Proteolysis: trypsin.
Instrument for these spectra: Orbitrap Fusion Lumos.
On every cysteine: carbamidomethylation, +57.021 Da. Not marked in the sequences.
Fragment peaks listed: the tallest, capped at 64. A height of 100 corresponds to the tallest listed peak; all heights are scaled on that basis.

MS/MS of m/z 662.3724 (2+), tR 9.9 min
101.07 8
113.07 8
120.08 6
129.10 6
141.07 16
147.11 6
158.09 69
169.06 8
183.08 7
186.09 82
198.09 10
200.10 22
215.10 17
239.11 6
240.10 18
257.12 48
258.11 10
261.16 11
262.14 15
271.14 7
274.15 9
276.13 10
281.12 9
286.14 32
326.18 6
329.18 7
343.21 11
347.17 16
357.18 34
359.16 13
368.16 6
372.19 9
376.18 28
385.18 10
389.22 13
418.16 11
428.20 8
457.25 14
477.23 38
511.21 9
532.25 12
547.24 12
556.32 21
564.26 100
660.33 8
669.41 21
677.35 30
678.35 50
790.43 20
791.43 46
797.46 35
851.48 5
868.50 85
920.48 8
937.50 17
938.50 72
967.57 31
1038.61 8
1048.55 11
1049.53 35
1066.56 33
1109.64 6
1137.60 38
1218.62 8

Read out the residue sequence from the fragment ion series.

With m/z 662.3724 and charge 2+, the precursor has a neutral mass of 1322.730 Da.

Reading from the C-terminal end, the y series starts at water plus a proton (19.018):
y(n) 343.21: +324.19 = unidentified residues
y(n) 457.25: +114.04 = N
y(n) 556.32: +99.07 = V
y(n) 669.41: +113.09 = L/I
y(n) 797.46: +128.05 = Q
y(n) 868.50: +71.04 = A
y(n) 967.57: +99.07 = V
y(n) 1038.61: +71.04 = A
y(n) 1109.64: +71.03 = A
From: last y ion; to: whole peptide (MH+); difference: 214.10 = a gap, perhaps D + V

b ions, from the N-terminus, starting at a proton (1.007):
b2 215.10: +214.09 = a gap, perhaps D + V
b3 286.14: +71.04 = A
b4 357.18: +71.04 = A

So far the sequence reads [gap 214.09]AAVAQLVN[gap 324.19], with masses in place of the unread parts. Any L could be I.

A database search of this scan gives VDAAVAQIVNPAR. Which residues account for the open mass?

214.09 = VD (calculated 214.095)
324.19 = PAR (calculated 324.191)
Peptide mass: 1322.731 Da (calculated).

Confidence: 99%
Peaks accounted for: 343.21 (y3+); 457.25 (y4+); 556.32 (y5+); 669.41 (y6+); 797.46 (y7+); 868.50 (y8+); 967.57 (y9+); 1038.61 (y10+); 1109.64 (y11+); 215.10 (b2+); 286.14 (b3+); 357.18 (b4+); 158.09 (y1-NH3+); 326.18 (y3-NH3+); 851.48 (y8-NH3+); 329.18 (a4+); 258.11 (DAA internal); 101.07 (immonium Q)